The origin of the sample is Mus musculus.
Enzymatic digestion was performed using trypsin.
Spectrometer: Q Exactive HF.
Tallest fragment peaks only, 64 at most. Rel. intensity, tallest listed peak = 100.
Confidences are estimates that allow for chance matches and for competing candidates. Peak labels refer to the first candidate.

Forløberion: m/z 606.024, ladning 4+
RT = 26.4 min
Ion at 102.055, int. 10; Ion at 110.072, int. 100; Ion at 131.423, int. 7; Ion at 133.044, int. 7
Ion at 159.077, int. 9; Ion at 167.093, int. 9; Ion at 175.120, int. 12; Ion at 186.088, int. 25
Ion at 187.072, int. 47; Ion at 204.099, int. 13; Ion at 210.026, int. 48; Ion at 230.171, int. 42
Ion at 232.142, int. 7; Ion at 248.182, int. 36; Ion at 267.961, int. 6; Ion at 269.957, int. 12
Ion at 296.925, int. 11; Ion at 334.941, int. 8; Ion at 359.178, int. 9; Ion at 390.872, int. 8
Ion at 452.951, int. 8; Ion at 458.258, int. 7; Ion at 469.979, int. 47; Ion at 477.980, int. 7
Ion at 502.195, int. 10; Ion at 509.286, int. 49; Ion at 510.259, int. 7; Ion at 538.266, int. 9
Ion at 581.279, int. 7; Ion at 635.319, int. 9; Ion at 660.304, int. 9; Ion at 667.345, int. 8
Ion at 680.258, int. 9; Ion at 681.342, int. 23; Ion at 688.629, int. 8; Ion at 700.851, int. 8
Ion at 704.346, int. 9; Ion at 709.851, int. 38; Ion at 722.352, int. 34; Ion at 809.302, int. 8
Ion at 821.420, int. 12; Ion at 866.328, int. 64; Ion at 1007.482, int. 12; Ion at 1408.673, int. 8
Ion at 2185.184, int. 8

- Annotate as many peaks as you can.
  175.120: y(1) +R, 232.142: y(2) +G, 680.258: y(5) +C[Carbamidomethyl]QC[Carbamidomethyl], 809.302: y(6) +E, 866.328: y(7) +G, 502.195: y(8)²⁺ +H, 660.304: b(4), 509.286: b(5)²⁺ +K[TMT6plex], 681.342: b(8)²⁺ +PC[Carbamidomethyl]S, 709.851: b(9)²⁺ +G, 538.266: b(11)³⁺ +HG, 581.279: b(12)³⁺ +E, 700.851: b(9)-H2O²⁺, 159.077: internal GE-CO, 187.072: internal GE, 102.055: immonium E, 110.072: immonium H, 133.044: immonium C(cam), 230.171: intact tag

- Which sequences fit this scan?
  [TMT6plex]-EGEDK[TMT6plex]PC[Carbamidomethyl]SGHGEC[Carbamidomethyl]QC[Carbamidomethyl]GR - 0.99

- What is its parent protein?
  Integrin beta-4 (Itgb4, A2A863), residues 508 to 524.

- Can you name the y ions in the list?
  y1, y2, y5, y6, y7 and y8.